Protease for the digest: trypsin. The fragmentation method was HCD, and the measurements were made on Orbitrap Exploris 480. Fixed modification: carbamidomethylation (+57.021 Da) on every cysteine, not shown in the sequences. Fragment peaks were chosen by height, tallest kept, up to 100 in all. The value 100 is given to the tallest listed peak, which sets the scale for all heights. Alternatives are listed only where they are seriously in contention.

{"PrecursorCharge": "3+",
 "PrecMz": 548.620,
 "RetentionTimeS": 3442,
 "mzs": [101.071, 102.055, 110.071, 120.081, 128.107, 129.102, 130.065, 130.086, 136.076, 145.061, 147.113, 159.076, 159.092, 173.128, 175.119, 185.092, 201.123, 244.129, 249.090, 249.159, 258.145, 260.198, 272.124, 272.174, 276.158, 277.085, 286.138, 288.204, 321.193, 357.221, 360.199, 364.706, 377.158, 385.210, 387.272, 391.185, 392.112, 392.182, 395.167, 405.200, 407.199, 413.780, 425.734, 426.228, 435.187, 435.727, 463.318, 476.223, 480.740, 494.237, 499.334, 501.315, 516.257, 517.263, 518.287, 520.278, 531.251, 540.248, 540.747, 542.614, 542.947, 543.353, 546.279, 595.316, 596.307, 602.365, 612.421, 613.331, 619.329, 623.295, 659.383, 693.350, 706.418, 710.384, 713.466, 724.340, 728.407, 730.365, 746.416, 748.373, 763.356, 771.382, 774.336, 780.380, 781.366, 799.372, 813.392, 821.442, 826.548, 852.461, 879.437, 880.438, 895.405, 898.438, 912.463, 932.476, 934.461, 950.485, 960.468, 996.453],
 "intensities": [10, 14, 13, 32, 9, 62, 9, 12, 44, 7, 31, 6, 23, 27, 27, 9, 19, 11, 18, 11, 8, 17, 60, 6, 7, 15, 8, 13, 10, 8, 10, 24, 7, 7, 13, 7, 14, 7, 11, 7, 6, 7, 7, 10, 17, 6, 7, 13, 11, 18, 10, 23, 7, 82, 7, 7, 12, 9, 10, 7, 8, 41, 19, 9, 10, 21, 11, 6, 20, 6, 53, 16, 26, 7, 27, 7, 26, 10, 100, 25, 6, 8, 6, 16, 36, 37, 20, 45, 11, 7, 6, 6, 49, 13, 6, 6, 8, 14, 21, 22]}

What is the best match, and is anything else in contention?
EQHVFTGVSGTNVLR, 0.99

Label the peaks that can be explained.
immonium Q at 101.071, a1 at 102.055, immonium H at 110.071, immonium F at 120.081, y1 at 175.119, int GVS at 244.129, int TGV at 258.145, y2 at 288.204, y6-H2O++ at 321.193, y7-H2O++ at 364.706, b3-H2O at 377.158, y3 at 387.272, b7-H2O++ at 391.185, b3 at 395.167, b4-H2O at 476.223, b4 at 494.237, y4 at 501.315, p-H2O+++ at 542.614, p-NH3+++ at 542.947, y5 at 602.365, b5-H2O at 623.295, y6 at 659.383, b6-H2O at 724.340, y7-H2O at 728.407, y7 at 746.416, a7 at 771.382, b7-H2O at 781.366, b7 at 799.372, b8-H2O at 880.438, b8 at 898.438
Further peaks fit a co-eluting peptide: M[Oxidation]EDYPSVLK (2+, m/z 549.26): y1 at 147.113, y2 at 260.198, b2 at 277.085, b3 at 392.112, y5 at 543.353, y6 at 706.418, y7 at 821.442, y8 at 950.485